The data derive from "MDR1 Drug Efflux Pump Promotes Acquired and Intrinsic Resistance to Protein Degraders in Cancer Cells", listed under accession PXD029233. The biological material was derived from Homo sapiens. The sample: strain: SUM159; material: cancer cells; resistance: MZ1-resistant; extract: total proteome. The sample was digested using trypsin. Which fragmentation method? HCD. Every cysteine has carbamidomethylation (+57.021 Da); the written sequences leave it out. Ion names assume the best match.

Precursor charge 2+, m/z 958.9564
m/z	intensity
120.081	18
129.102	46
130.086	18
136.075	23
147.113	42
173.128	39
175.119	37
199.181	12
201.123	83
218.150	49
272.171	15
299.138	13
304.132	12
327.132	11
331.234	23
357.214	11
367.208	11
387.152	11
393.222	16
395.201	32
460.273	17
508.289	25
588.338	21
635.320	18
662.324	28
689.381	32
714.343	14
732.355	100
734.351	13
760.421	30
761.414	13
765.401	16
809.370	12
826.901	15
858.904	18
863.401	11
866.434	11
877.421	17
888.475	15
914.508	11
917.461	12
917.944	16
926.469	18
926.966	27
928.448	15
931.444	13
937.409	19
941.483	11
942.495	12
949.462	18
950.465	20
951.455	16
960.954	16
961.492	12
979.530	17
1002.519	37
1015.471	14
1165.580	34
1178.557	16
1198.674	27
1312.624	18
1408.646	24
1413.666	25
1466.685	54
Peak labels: none made
Possible peptides: none found